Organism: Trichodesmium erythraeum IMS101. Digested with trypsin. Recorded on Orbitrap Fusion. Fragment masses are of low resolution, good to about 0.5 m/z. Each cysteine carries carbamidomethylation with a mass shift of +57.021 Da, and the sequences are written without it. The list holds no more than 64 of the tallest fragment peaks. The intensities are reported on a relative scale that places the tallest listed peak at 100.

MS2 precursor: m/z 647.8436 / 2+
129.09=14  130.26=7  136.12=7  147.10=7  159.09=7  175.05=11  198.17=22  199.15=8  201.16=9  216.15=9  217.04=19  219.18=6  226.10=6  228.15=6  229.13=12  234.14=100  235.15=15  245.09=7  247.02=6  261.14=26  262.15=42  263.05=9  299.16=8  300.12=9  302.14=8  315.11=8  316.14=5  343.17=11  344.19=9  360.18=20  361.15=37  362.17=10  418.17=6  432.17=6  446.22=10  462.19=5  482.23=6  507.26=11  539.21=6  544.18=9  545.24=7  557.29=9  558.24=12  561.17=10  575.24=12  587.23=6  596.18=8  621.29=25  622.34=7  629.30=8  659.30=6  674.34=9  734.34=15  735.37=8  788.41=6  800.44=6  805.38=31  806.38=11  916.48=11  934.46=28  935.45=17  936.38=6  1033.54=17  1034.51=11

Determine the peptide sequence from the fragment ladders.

With m/z 647.8436 and charge 2+, the precursor has a neutral mass of 1293.673 Da.

The y ladder begins at 19.018 (water plus a proton) and is read from the C-terminus:
y1 147.10: +128.08 = K/Q
y2 261.14: +114.04 = N
y3 360.18: +99.04 = V
y4 507.26: +147.08 = F
y5 621.29: +114.03 = N
y6 734.34: +113.05 = L/I
y7 805.38: +71.04 = A
y8 934.46: +129.08 = E
y9 1033.54: +99.08 = V
Mass difference, last y ion to MH+: 261.14 = possibly C(+57.02) + T, or F + N, or M(+15.99) + N (order not shown)

b fragments, read from the N-terminus, starting with one proton (1.007):
b2 262.15: +261.14 = possibly C(+57.02) + T, or F + N, or M(+15.99) + N (order not shown)
b3 361.15: +99.00 = V
b5 561.17: +200.02 = possibly A + E, or L/I + S, or T + V (order not shown)
b6 674.34: +113.17 = L/I
b8 935.45: +261.11 = possibly C(+57.02) + T, or F + N, or M(+15.99) + N (order not shown)
b9 1034.51: +99.06 = V
Gap between the last b ion and the whole peptide (MH+, less water): 242.16 = possibly E + L/I, or K/Q + N (order not shown)

Result: {261.14}VEALNFVN(K/Q), incomplete where a mass is shown. L stands for leucine or isoleucine, which have the same mass.

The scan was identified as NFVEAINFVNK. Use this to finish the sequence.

261.14 Da is NF, whose residues add up to 261.111.
The whole peptide comes to 1293.672 Da, against 1293.673 measured.

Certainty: confident
Marked peaks:
mz,ion
234.14,a2
262.15,b2
361.15,b3
805.38,y7
934.46,y8
261.14,y2
621.29,y5
360.18,y3
935.45,b8
1033.54,y9
734.34,y6
129.09,y1-H2O
806.38,y7 13C
507.26,y4
343.17,b3-H2O or y3-NH3
916.48,y8-H2O
1034.51,b9
561.17,b5
362.17,b3 13C
544.18,b5-NH3
674.34,b6
735.37,y6 13C
245.09,b2-NH3
147.10,y1
622.34,y5 13C
936.38,b8 13C
462.19,a4